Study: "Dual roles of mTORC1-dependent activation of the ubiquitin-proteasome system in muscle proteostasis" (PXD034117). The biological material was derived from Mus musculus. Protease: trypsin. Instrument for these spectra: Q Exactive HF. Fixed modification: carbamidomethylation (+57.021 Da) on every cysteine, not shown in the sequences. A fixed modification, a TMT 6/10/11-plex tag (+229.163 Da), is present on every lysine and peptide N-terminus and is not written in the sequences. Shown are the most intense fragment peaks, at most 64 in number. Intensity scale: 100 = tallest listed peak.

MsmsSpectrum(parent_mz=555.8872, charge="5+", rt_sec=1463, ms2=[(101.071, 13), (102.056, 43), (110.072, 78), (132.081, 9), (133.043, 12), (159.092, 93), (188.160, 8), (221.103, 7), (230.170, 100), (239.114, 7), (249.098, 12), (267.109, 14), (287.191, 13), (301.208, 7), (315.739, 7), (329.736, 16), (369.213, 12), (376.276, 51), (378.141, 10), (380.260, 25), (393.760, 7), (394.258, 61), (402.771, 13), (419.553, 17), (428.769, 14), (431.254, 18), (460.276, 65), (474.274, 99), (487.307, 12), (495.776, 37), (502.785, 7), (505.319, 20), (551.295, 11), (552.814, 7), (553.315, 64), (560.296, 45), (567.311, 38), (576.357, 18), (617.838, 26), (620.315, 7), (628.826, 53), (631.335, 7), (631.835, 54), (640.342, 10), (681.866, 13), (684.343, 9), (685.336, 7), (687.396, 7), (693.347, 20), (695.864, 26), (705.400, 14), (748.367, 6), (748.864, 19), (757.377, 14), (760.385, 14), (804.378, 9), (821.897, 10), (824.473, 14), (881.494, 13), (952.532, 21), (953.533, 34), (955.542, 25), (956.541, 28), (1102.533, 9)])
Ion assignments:
y1	376.276
y2	505.319
y3	576.357
y4	705.400
y5^2+	431.254
y6^2+	495.776
y7^2+	560.296
y8^2+	628.826
y8^3+	419.553
y9^2+	693.347
y10^2+	757.377
y11^2+	821.897
b1	301.208
b2^2+	329.736
b3^2+	394.258
b4^2+	474.274
b5^2+	567.311
b6^2+	631.835
b7^2+	695.864
b8^2+	760.385
y2-H2O	487.307
y7-H2O^2+	551.295
y8-NH3^2+	620.315
y9-H2O^2+	684.343
y10-H2O^2+	748.367
y10-NH3^2+	748.864
int(EH-CO)	239.114
int(EH-H2O)	249.098
int(EH)	267.109
immonium Q	101.071
immonium E	102.056
immonium H	110.072
immonium C(cam)	133.043
immonium W	159.092
tag ion	230.170
Proposed peptide: AKECWEQEHEEREAEK
P(correct): 0.99
Mods: only the fixed ones
Elemental formula: C110[13C]12H190N29[15N]3O39S
Monoisotopic mass: 2774.3902 Da
Explained intensity: 68%
Order not shown by the fragments: none